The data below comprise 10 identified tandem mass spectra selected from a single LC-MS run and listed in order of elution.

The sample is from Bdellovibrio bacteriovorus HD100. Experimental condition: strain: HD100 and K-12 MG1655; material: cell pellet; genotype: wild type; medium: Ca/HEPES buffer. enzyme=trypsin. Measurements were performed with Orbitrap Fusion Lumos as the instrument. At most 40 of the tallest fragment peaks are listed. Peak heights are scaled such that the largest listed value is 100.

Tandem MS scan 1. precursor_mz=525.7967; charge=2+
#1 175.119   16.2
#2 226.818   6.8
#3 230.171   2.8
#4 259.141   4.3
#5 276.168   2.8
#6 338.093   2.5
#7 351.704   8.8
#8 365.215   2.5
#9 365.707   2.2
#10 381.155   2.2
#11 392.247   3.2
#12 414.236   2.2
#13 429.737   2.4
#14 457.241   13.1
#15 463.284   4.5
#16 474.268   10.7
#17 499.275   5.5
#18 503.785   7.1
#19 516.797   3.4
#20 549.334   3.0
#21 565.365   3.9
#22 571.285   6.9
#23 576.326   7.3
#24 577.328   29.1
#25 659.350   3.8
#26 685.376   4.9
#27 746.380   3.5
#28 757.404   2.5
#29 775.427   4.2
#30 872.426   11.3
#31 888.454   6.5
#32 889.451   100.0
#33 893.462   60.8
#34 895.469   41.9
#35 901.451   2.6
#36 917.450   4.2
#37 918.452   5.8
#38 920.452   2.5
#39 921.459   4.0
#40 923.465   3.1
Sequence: [TMTpro]-SANPTTR (good)
Error: -0.2 ppm
Explained intensity: 25%
Cleavages seen: 5 of 6
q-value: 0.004
Peak assignments: b3 577.328, y1 175.119, y4-NH3 457.241, y4 474.268, y5-NH3 571.285, b2 463.284, y2-NH3 259.141, b5 775.427, y6 659.350, precursor-H2O++ 516.797, b1 392.247, a3 549.334, y2 276.168

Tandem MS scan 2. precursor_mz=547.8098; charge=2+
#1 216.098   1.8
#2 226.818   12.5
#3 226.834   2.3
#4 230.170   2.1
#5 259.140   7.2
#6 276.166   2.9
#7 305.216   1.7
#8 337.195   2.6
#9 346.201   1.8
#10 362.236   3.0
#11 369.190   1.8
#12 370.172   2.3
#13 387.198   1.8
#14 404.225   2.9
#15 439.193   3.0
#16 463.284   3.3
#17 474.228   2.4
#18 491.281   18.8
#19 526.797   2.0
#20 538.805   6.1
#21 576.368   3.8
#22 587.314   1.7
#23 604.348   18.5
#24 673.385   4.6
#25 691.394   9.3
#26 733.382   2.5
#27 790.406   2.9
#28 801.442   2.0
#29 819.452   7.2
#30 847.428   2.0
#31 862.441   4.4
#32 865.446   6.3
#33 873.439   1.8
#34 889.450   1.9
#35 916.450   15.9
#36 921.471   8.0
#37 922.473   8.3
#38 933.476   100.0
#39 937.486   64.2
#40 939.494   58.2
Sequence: [TMTpro]-GEISQTR (firm)
Error: -0.2 ppm
Explained intensity: 20%
Cleavages seen: 4 of 6
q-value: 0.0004
Peak assignments: b2 491.281, b4 691.394, b5 819.452, y2-NH3 259.140, precursor-H2O++ 538.805, b4-H2O 673.385, a3 576.368, a2 463.284, b1 362.236, y3 404.225, y2 276.166, y6 733.382, y4-NH3 474.228, b5-H2O 801.442, y3-NH3 387.198, intact tag 305.216, y5-NH3 587.314

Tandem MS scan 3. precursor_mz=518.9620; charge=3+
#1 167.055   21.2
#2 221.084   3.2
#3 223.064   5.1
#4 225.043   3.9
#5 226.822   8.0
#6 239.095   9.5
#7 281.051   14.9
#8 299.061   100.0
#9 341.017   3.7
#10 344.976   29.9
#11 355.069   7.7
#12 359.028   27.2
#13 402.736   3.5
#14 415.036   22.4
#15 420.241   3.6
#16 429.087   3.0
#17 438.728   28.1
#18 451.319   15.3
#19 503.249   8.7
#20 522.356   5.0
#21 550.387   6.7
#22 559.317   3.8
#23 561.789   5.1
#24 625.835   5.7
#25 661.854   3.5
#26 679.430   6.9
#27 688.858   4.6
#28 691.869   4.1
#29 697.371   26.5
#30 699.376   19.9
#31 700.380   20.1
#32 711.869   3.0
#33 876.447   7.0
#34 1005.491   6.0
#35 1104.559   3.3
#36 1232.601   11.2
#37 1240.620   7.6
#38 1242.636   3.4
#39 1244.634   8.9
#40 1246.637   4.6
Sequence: [TMTpro]-RDANDEVK[TMTpro] (good)
Error: -1.1 ppm
Explained intensity: 18%
Cleavages seen: 3 of 7
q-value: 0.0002
Peak assignments: b5++ 438.728, y1 451.319, b6++ 503.249, b5 876.447, y3 679.430, y2 550.387, b6 1005.491, b2-NH3 559.317, b7 1104.559

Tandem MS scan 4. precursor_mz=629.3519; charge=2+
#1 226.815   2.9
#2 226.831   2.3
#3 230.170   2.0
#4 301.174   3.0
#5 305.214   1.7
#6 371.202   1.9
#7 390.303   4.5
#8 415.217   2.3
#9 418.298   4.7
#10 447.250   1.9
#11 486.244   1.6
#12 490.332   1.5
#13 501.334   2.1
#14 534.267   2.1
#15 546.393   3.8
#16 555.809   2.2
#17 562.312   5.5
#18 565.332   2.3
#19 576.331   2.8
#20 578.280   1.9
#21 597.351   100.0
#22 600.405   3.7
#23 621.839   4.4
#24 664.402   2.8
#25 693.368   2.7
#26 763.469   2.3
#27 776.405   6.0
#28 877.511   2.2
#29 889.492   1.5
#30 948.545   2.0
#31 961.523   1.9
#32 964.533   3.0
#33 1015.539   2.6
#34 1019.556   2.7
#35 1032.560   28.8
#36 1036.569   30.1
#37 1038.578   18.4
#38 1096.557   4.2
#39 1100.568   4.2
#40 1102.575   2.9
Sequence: [TMTpro]-LM[Oxidation]VYNAAR (good)
Error: +1.6 ppm
Explained intensity: 49%
Cleavages seen: 3 of 7
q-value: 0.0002
Peak assignments: precursor-CH4SO++ 597.351, y7-CH4SO 776.405, b1 418.298, a1 390.303, b3-CH4SO 600.405, b3 664.402, y6 693.368, b2 565.332, b4-CH4SO 763.469, b5-CH4SO 877.511, b2-CH4SO 501.334, b6-CH4SO 948.545, intact tag 305.214

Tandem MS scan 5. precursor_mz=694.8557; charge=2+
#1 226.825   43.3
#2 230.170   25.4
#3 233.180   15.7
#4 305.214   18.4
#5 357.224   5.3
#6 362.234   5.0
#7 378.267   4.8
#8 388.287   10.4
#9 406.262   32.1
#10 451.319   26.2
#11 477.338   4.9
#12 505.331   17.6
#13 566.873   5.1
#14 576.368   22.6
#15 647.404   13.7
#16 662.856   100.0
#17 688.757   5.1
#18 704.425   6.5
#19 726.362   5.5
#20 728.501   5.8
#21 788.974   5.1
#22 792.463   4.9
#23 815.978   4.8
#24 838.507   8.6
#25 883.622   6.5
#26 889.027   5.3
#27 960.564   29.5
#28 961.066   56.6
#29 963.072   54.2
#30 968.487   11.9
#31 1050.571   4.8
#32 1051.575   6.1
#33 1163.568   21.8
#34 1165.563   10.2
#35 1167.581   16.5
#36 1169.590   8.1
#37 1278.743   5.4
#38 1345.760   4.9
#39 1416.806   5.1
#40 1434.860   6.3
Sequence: [TMTpro]-EYELEVM[Oxidation]R (good)
Error: -0.7 ppm
Explained intensity: 27%
Cleavages seen: 2 of 7
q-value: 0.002
Peak assignments: precursor-CH4SO++ 662.856, a1 406.262, intact tag 305.214, b5 968.487, b3 726.362, y3-CH4SO 357.224
Looks chimeric with: [TMTpro]-TVAAGSSATFK[TMTpro]K[TMTpro]/3 at m/z 694.09, with y1 451.319, b2 505.331, b3 576.368, b4 647.404, b5 704.425, y2 883.622, b9 1050.571

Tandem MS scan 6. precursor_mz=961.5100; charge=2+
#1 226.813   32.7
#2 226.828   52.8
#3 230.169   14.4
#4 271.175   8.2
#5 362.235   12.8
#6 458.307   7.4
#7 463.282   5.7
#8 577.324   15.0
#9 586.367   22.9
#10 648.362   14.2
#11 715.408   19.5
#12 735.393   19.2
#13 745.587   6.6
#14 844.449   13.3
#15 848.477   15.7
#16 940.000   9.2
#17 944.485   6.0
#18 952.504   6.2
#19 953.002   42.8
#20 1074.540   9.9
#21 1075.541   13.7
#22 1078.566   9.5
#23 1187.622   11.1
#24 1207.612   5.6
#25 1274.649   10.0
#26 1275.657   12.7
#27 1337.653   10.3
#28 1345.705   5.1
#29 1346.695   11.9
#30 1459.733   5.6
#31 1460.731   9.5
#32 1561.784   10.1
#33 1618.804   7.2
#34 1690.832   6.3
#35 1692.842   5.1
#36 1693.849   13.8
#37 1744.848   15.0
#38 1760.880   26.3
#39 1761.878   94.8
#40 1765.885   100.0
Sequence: [TMTpro]-GTNASLTEEEQGILR (firm)
Error: -1.2 ppm
Explained intensity: 39%
Cleavages seen: 10 of 14
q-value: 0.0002
Peak assignments: precursor-NH3++ 953.002, y5 586.367, y6 715.408, b5 735.393, b6 848.477, b3 577.324, b4 648.362, y7 844.449, b1 362.235, y11 M+1 1275.657, y10 1187.622, y11 1274.649, y9 1074.540, y13 M+1 1460.731, b8 1078.566, y2-NH3 271.175, y4 458.307, precursor-H2O++ 952.504, b2 463.282, b9 1207.612, y13 1459.733

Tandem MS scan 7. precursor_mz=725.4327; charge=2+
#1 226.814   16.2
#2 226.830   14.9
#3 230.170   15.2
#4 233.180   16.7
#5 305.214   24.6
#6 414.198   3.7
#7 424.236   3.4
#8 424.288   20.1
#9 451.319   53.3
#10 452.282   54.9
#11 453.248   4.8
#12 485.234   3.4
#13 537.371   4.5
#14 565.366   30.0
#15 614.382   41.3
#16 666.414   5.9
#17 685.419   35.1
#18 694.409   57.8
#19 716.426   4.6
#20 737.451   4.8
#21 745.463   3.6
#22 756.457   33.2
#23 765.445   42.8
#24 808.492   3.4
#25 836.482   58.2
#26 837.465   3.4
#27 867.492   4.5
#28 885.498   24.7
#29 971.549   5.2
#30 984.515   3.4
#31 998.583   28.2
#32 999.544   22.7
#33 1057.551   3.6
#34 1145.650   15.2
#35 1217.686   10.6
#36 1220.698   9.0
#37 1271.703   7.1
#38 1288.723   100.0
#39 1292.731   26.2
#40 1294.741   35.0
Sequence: [TMTpro]-FLEAAYK[TMTpro] (firm)
Error: -1.1 ppm
Explained intensity: 65%
Cleavages seen: 6 of 6
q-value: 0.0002
Peak assignments: b5 836.482, b3 694.409, b1 452.282, y1 451.319, b4 765.445, y2 614.382, y3 685.419, y4 756.457, b2 565.366, y6 998.583, y5 885.498, intact tag 305.214, b6 999.544, a1 424.288, a3 666.414, a6 971.549, a4 737.451, precursor-H2O++ 716.426, a2 537.371, y5-H2O 867.492, a5 808.492

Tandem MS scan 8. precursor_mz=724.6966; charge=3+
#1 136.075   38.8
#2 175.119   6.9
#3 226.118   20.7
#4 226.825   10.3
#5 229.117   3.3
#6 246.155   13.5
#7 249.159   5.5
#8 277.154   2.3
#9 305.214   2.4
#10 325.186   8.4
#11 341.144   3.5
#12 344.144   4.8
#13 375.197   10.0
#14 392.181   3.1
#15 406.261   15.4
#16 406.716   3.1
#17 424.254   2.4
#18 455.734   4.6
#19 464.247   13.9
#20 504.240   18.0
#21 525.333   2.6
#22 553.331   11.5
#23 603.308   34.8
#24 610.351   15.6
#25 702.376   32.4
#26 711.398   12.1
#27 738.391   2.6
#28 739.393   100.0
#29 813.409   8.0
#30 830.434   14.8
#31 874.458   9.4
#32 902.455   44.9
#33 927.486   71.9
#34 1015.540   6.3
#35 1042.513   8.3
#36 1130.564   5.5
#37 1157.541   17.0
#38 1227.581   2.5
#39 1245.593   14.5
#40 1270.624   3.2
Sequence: [TMTpro]-TFGEYLDDPQVVEEAR (firm)
Error: -1.3 ppm
Explained intensity: 98%
Cleavages seen: 15 of 15
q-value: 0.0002
Peak assignments: b4 739.393, y8 927.486, b5 902.455, immonium Y 136.075, y5 603.308, y6 702.376, int. PQ 226.118, y4 504.240, y10 1157.541, b3 610.351, b1 406.261, y7 830.434, b8 1245.593, y8++ 464.247, y2 246.155, a4 711.398, b2 553.331, y3 375.197, a5 874.458, int. PQV 325.186, y9 1042.513, y7-NH3 813.409, y1 175.119, b6 1015.540, int. YL-CO 249.159, b7 1130.564, int. LDD 344.144, y8-NH3++ 455.734, int. DPQ 341.144, int. LD 229.117, y11 1270.624, y7-H2O++ 406.716, int. YLD 392.181, a2 525.333, b8-H2O 1227.581, int. PQVV 424.254, intact tag 305.214, int. YL 277.154

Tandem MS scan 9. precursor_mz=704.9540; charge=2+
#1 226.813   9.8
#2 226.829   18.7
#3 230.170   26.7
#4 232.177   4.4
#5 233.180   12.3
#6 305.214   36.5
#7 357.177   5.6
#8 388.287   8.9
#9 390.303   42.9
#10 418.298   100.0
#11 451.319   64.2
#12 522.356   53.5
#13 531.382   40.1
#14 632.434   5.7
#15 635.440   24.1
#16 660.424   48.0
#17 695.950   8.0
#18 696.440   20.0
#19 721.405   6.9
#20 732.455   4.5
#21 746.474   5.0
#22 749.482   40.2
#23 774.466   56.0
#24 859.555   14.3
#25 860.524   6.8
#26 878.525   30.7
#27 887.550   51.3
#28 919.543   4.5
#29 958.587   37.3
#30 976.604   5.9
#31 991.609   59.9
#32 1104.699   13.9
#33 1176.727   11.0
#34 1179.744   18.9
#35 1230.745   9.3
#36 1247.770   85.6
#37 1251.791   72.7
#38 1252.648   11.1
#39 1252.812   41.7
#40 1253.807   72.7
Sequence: [TMTpro]-ILENLAK[TMTpro] (firm)
Error: -0.9 ppm
Explained intensity: 63%
Cleavages seen: 6 of 6
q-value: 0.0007
Peak assignments: b1 418.298, y1 451.319, y6 991.609, b4 774.466, y2 522.356, b5 887.550, b3 660.424, a1 390.303, y4 749.482, b2 531.382, b6 958.587, intact tag 305.214, y5 878.525, y3 635.440, precursor-NH3++ 696.440, a5 859.555, precursor-H2O++ 695.950, a3 632.434, int. LEN 357.177, a4 746.474, y4-NH3 732.455

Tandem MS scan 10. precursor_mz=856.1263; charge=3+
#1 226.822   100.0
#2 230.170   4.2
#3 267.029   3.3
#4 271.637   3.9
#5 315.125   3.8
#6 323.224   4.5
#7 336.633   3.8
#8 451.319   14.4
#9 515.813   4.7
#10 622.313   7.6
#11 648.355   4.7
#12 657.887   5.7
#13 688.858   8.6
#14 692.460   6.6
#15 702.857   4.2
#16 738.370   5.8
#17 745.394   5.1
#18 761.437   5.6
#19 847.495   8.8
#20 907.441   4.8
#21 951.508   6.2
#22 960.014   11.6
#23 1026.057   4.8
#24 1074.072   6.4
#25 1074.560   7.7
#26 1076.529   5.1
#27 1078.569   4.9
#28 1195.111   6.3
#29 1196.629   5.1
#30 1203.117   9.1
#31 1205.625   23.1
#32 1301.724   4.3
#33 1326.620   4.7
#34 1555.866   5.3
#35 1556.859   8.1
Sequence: [TMTpro]-DLDLLRPIYSPTAAYGHFGR (good)
Error: -3.7 ppm
Explained intensity: 18%
Cleavages seen: 8 of 19
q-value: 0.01
Peak assignments: y17++ 960.014, y19++ 1074.072, y17-NH3++ 951.508, b4 761.437, b19++ 1196.629, y10 1076.529, b16++ 1026.057, y12 1326.620, b3 648.355, b6++ 515.813